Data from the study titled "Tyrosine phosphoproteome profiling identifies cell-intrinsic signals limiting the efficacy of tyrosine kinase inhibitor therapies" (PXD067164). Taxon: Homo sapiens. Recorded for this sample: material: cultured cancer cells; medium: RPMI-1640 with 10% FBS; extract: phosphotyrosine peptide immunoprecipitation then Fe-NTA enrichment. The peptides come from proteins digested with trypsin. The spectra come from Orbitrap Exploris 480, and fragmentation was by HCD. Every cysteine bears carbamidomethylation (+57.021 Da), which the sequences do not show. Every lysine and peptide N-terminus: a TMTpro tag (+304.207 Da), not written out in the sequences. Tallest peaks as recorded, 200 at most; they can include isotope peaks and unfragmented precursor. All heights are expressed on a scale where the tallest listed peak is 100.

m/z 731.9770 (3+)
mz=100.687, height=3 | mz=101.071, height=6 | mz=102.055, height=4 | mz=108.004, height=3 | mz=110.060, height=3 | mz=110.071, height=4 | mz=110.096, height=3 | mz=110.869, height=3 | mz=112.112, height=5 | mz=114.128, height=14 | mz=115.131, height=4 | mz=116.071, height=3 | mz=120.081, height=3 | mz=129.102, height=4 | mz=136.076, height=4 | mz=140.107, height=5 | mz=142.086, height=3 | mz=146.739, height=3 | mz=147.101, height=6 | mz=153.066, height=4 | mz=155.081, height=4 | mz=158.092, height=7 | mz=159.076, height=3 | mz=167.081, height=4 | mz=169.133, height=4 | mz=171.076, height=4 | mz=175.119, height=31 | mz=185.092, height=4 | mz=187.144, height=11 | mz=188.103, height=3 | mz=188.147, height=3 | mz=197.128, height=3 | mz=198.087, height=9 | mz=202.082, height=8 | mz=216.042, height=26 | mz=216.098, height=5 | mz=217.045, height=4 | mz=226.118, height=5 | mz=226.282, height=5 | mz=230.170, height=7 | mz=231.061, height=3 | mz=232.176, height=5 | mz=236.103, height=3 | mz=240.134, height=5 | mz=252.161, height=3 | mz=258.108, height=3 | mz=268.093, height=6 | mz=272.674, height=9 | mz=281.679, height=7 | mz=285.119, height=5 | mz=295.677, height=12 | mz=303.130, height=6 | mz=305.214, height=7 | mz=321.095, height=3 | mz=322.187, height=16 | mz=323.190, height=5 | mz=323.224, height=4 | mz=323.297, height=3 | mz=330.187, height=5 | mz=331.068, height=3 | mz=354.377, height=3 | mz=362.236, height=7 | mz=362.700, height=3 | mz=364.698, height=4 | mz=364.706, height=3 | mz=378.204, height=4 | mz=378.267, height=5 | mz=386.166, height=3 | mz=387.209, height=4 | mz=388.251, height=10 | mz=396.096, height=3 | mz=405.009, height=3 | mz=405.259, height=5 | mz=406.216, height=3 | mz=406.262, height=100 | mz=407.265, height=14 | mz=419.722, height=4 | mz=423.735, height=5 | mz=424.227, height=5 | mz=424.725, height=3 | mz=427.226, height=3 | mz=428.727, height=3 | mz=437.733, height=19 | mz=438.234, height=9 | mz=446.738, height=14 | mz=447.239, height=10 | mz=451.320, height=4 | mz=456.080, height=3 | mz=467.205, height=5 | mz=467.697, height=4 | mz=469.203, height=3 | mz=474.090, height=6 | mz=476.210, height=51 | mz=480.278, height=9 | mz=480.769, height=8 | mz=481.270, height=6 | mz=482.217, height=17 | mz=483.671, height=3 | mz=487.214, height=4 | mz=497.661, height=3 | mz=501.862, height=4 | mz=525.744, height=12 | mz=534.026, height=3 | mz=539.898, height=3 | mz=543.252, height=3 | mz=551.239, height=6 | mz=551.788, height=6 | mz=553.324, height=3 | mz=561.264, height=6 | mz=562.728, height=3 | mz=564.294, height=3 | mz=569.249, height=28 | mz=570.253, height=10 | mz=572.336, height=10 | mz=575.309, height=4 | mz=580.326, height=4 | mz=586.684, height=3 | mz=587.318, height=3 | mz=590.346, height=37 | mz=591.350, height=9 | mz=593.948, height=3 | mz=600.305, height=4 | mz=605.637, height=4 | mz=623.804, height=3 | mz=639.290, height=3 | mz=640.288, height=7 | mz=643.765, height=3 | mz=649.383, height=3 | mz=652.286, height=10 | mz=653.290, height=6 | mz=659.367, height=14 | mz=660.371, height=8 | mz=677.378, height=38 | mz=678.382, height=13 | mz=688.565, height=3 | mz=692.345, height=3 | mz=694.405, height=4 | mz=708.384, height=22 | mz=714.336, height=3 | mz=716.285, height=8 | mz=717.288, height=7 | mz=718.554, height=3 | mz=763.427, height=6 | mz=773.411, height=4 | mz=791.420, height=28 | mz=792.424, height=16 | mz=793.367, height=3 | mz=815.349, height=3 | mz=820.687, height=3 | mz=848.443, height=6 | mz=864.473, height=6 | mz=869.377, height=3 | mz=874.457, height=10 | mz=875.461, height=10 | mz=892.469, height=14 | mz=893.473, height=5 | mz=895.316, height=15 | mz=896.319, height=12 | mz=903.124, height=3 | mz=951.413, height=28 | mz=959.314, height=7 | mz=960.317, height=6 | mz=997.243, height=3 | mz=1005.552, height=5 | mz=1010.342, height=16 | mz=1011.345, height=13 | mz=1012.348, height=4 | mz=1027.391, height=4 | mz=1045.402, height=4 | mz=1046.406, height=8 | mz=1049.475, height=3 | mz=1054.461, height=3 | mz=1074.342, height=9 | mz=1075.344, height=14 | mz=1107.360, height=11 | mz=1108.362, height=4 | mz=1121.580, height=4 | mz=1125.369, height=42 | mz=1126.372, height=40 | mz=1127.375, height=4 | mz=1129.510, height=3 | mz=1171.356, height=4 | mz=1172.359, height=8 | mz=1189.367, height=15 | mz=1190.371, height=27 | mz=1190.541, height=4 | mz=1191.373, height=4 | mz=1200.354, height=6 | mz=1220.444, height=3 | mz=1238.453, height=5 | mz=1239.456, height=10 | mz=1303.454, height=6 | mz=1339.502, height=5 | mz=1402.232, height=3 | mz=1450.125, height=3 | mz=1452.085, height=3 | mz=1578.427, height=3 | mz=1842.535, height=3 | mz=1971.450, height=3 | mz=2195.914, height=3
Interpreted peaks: 120.081 (imm F), 136.076 (imm Y), 158.092 (y1-NH3), 175.119 (y1), 216.042 (imm Y(ph)), 217.045 (imm Y(ph) M+1), 285.119 (int(SNT-H2O)), 303.130 (int(SNT)), 305.214 (whole tag), 322.187 (y2), 323.190 (y2 M+1), 378.267 (a1), 386.166 (int(PSSN)), 406.262 (b1), 407.265 (b1 M+1), 474.090 (int(DDY[Phospho])), 482.217 (y3), 487.214 (int(PSSNT)), 551.239 (y4-H2O), 569.249 (y4), 570.253 (y4 M+1), 572.336 (b3-H2O), 590.346 (b3), 591.350 (b3 M+1), 649.383 (a4), 652.286 (y5-CH4SO), 653.290 (y5-CH4SO M+1), 659.367 (b4-H2O), 660.371 (b4-H2O M+1), 677.378 (b4), 678.382 (b4 M+1), 716.285 (y5), 717.288 (y5 M+1), 763.427 (a5), 773.411 (b5-H2O), 791.420 (b5), 792.424 (b5 M+1), 864.473 (a6), 874.457 (b6-H2O), 875.461 (b6-H2O M+1), 892.469 (b6), 893.473 (b6 M+1), 895.316 (y6-CH4SO), 896.319 (y6-CH4SO M+1), 959.314 (y6), 960.317 (y6 M+1), 1005.552 (b7), 1010.342 (y7-CH4SO), 1011.345 (y7-CH4SO M+1), 1012.348 (y7-CH4SO M+2), 1074.342 (y7), 1125.369 (y8-CH4SO), 1126.372 (y8-CH4SO M+1), 1127.375 (y8-CH4SO M+2), 1171.356 (y8-H2O), 1189.367 (y8), 1238.453 (y9-CH4SO), 1339.502 (y10-CH4SO)
Best match: TPSSNTLDDY[Phospho]M[Oxidation]SCFR
Match probability: 0.99
Mods: phosphorylation on Y10 and oxidation on M11
Chemical formula: C82[13C]7H138N21[15N]2O35PS2
Calculated monoisotopic mass: 2192.9080 Da
Error: +0.5 ppm
Bonds covered: 13 of 14
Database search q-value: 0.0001
Residues the ladder does not order: P2-S3